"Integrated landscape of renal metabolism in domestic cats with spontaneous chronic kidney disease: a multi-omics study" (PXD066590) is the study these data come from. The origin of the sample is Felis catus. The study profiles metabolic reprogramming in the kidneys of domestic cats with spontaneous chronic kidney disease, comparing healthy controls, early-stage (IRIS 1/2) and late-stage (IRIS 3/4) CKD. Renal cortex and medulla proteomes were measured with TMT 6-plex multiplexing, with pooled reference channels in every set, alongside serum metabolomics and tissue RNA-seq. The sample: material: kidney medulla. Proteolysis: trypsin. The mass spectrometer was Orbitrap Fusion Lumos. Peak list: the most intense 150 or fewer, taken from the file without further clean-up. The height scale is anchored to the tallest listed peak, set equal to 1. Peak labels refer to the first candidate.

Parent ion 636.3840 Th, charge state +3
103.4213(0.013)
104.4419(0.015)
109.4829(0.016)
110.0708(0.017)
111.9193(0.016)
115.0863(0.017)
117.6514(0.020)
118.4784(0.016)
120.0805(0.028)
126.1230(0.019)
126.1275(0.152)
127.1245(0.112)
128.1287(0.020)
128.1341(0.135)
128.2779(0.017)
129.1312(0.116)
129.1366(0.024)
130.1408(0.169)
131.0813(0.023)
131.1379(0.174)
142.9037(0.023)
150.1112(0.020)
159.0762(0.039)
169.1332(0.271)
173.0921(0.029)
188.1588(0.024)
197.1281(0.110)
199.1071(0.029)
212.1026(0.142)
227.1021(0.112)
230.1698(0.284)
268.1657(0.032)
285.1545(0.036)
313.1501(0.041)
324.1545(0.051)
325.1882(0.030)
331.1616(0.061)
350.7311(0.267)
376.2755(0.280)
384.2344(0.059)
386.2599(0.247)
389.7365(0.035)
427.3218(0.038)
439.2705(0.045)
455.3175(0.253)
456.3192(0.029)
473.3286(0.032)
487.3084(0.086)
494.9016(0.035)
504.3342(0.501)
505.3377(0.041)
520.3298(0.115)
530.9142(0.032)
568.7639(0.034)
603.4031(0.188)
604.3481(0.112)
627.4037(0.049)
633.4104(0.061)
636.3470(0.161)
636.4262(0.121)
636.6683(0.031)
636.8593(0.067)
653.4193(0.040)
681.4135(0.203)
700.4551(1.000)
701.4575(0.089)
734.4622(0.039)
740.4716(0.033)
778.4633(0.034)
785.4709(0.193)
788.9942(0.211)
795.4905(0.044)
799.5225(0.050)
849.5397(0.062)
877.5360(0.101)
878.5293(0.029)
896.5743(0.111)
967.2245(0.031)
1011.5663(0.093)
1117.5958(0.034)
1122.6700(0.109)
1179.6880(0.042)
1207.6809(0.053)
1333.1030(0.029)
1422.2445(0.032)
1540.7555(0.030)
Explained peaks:
m/z 376.2755: y1
m/z 504.3342: y2
m/z 603.4031: y3
m/z 700.4551: y4
m/z 350.7311: y4++
m/z 799.5225: y5
m/z 896.5743: y6
m/z 1122.6700: y8
m/z 740.4716: y9++
m/z 788.9942: y10++
m/z 159.0762: b2
m/z 331.1616: b4
m/z 785.4709: b6
m/z 1011.5663: b8
m/z 1207.6809: b10
m/z 604.3481: b10++
m/z 487.3084: y2-NH3
m/z 212.1026: b3-H2O
m/z 313.1501: b4-H2O
m/z 384.2344: b6-H2O++
m/z 1179.6880: a10
m/z 169.1332: int(PV-CO)
m/z 173.0921: int(AT)
m/z 197.1281: int(PV)
m/z 199.1071: int(TP)
m/z 227.1021: int(PE)
m/z 324.1545: int(PEP)
m/z 325.1882: int(PVQ)
m/z 427.3218: int(PK(+229.16)-CO)
m/z 455.3175: int(PK(+229.16))
m/z 627.4037: int(ATPK(+229.16))
m/z 653.4193: int(TPK(+229.16)P)
m/z 681.4135: int(PK(+229.16)PE)
m/z 778.4633: int(PK(+229.16)PEP)
m/z 877.5360: int(PK(+229.16)PEPV)
m/z 230.1698: intact tag
m/z 126.1230: reporter
m/z 126.1275: reporter
m/z 127.1245: reporter
m/z 128.1287: reporter
m/z 128.1341: reporter
m/z 129.1312: reporter
m/z 129.1366: reporter
m/z 130.1408: reporter
m/z 131.1379: reporter
m/z 456.3192: int(PK(+229.16)) iso1
m/z 505.3377: y2 iso1
m/z 701.4575: y4 iso1
Possible peptides: {"ASATPK(+229.16)PEPVPVQK(+229.16)": "99%"}
Calculated mass: 1906.1293 Da
Error: +0.4 ppm
Intensity explained: 79%
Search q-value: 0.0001
Observed mass: 1906.130 Da
Order not shown by the fragments: A1-S2, A3-T4, P7-E8